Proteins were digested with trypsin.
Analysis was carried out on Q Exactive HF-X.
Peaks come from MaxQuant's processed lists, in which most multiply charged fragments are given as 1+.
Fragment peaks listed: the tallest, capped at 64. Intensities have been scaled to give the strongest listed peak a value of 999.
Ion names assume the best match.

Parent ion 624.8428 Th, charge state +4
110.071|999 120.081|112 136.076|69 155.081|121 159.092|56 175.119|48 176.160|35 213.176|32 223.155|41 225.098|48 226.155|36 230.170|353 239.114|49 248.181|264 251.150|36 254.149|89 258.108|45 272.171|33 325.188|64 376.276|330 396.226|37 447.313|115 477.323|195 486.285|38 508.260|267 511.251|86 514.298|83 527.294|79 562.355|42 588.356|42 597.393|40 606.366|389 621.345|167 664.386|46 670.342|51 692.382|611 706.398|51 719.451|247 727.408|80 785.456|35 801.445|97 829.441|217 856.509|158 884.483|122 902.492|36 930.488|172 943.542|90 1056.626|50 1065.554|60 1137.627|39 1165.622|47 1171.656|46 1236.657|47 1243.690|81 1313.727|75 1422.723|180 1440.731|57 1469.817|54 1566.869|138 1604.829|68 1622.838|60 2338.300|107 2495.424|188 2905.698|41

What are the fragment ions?
y1 (376.276), y2 (477.323), y3 (606.366), y4 (719.451), y5 (856.509), y6 (943.542), y7 (1056.626), y8 (1171.656), y10 (1313.727), y12 (1469.817), y13 (1566.869), b2 (508.260), b3 (621.345), b4 (692.382), b5 (829.441), b6 (930.488), b12 (1440.731), y3-H2O (588.356), b9-H2O (1165.622), b10-H2O (1236.657), b12-H2O (1422.723), b14-H2O (1622.838), a4 (664.386), a5 (801.445), a6 (902.492), int PG (155.081), int HI-CO (223.155), int SH (225.098), int HT (239.114), int HI (251.150), int PGV (254.149), int AAD (258.108), int PGVA (325.188), int PGVAA (396.226), int PGVAAD (511.251), Imm-H (110.071), Imm-Y (136.076), whole tag (230.170)

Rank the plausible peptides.
[+229.1629]-YDIAHTPGVAADLSHIETK[+229.1629] - secure

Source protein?
Malate dehydrogenase, mitochondrial (MDH2, P40926), residues 56 to 74.